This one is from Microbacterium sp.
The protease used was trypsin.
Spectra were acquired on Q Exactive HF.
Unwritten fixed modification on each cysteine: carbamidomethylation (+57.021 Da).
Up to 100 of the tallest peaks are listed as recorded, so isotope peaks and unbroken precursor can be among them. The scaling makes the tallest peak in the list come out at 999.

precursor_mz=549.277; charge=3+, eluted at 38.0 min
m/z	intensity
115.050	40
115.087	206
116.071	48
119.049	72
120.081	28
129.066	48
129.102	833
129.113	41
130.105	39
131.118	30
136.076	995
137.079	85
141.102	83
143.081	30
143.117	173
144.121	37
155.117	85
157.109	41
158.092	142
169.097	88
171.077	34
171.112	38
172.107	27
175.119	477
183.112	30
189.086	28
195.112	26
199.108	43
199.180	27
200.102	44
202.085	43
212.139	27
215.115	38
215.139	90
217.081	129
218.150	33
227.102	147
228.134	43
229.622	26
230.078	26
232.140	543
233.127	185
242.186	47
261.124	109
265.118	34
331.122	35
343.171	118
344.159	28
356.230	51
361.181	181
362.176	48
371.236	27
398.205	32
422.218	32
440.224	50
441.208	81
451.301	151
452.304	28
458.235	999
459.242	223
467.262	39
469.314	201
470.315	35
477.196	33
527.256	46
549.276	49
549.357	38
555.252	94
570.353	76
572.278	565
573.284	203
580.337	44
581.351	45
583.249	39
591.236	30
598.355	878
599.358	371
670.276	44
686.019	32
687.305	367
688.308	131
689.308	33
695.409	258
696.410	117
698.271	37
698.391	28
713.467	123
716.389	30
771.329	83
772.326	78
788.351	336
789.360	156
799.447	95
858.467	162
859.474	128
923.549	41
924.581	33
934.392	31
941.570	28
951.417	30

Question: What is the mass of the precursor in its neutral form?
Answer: With 1.00728 as the proton mass, (m/z − 1.00728) × 3 = 1644.809 Da.

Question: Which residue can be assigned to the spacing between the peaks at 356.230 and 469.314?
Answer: Gap of 113.084 observed, consistent with residue mass 113.084 for leucine or isoleucine (L/I).

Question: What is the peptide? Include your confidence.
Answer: GGLKLEPYTDNPEGR - very high

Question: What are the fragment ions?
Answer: y1 at 175.119 | y2 at 232.140 | y3 at 361.181 | y4 at 458.235 | y4²⁺ at 229.622 | y5 at 572.278 | y6 at 687.305 | y6²⁺ at 344.159 | y7 at 788.351 | y8 at 951.417 | b2 at 115.050 | b3 at 228.134 | b4 at 356.230 | b5 at 469.314 | b6 at 598.355 | b7 at 695.409 | b8 at 858.467 | y1-H2O at 157.109 | y1-NH3 at 158.092 | y2-NH3 at 215.115 | y3-H2O at 343.171 | y4-H2O at 440.224 | y4-NH3 at 441.208 | y5-NH3 at 555.252 | y6-NH3 at 670.276 | y7-NH3 at 771.329 | y8-NH3 at 934.392 | b5-H2O at 451.301 | b6-H2O at 580.337 | p³⁺ at 549.276 | int(GL-CO) at 143.117 | int(GL) at 171.112 | int(TD-CO) at 189.086 | int(EP-CO) at 199.108 | int(TD) at 217.081 | int(EP) at 227.102 | int(DN) at 230.078 | int(PY-CO) at 233.127 | int(LK) at 242.186 | int(PY) at 261.124 | int(YT) at 265.118 | int(TDN) at 331.122 | int(PYTD) at 477.196 | R immonium at 129.113 | Y immonium at 136.076 | Y immonium M+1 at 137.079 | int(GL-CO) M+1 at 144.121 | b5-H2O M+1 at 452.304 | y4 M+1 at 459.242 | b5 M+1 at 470.315 | y5 M+1 at 573.284 | b6 M+1 at 599.358 | y6 M+1 at 688.308 | y6 M+2 at 689.308 | b7 M+1 at 696.410 | y7-NH3 M+1 at 772.326 | y7 M+1 at 789.360 | b8 M+1 at 859.474